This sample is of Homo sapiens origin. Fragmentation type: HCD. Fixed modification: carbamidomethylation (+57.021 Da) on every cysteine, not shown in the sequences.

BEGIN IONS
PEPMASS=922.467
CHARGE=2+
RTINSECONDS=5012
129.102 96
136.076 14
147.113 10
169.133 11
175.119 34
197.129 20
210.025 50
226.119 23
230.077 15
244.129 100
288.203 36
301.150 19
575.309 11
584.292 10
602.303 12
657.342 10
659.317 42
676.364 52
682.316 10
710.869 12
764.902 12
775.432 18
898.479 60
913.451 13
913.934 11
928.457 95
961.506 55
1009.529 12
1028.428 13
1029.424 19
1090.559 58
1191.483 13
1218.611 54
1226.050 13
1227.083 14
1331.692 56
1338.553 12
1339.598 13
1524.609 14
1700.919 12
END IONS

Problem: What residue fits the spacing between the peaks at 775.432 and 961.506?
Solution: A residue mass of 186.079, that of tryptophan (W), matches the observed gap of 186.074.

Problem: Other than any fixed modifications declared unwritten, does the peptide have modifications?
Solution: No, none to report.

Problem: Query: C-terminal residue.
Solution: R = arginine.

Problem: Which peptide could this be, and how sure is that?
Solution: DNSPVLQEWVTATDIR (confidence 99%)

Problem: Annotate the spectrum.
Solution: y1 at 175.12 | y2 at 288.20 | y5 at 575.31 | y6 at 676.36 | y7 at 775.43 | y8 at 961.51 | y9 at 1090.56 | y10 at 1218.61 | y11 at 1331.69 | b2 at 230.08 | y11-H2O++ at 657.34 | prec-H2O++ at 913.45

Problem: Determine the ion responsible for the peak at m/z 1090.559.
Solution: The ion y9 gives the peak at m/z 1090.559; it corresponds to the last 9 residues (EWVTATDIR), charge 1+.

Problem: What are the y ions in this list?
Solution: y1, y2, y5, y6, y7, y8, y9, y10 and y11.

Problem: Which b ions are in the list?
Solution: b2.

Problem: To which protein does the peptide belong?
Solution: Laminin subunit gamma-1 (LAMC1, P11047), residues 235 to 250.